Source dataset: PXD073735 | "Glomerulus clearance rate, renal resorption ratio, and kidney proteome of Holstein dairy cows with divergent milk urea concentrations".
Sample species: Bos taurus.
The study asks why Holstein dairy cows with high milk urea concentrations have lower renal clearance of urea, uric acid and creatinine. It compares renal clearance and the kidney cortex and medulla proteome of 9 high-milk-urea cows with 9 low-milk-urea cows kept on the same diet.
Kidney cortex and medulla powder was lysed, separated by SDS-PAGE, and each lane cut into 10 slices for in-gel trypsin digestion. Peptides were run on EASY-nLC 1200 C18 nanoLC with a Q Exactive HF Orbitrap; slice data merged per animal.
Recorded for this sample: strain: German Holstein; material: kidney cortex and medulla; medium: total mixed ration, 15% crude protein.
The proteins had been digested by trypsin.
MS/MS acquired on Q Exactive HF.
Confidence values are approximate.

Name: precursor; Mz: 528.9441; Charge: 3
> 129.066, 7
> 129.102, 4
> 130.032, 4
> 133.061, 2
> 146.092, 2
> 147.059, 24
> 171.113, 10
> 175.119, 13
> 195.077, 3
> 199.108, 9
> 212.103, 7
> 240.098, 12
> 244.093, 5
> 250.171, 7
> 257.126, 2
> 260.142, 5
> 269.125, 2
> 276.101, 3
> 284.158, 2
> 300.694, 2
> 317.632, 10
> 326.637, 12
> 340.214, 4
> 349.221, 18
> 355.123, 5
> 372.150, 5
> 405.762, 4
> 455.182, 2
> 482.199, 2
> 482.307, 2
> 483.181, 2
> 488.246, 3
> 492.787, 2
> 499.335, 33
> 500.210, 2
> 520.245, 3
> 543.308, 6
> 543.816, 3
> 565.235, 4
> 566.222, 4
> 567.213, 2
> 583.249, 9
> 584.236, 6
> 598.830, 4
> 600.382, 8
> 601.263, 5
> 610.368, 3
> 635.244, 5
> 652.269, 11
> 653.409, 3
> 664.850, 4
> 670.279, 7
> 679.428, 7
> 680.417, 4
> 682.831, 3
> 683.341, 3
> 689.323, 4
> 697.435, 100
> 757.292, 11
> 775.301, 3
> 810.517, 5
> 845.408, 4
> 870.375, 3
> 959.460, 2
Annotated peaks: y1 +R = 175.119; y4 +PVK = 499.335; y4^2 = 250.171; y5 +T = 600.382; y5^2 = 300.694; y6 +P = 697.435; y6^2 = 349.221; y7 +I = 810.517; y7^2 = 405.762; y8^2 +C(+71.04) = 492.787; y9^2 +T = 543.308; y11^2 +DQ = 664.850; b2 +QQ = 257.126; b3 +D = 372.150; b4 +Q = 500.210; b5 +T = 601.263; b6 +C(+71.04) = 775.301; y4-NH3 = 482.307; y6-H2O = 679.428; y6-NH3 = 680.417; y6-H2O^2 = 340.214; y10-NH3^2 = 598.830; b2-NH3 = 240.098; b3-NH3 = 355.123; b4-H2O = 482.199; b4-NH3 = 483.181; b5-H2O = 583.249; b5-NH3 = 584.236; b6-H2O = 757.292; b7-H2O = 870.375; internal PT-CO = 171.113; internal PT = 199.108; internal QD = 244.093; internal TC(+71.04) = 276.101
What it could be:
#1 QQDQTC(+71.04)IPTPVKR	near certain
Mass error: +0.9 ppm
Bond coverage: 9 of 12
Order not fixed by the main ion series: P10-K12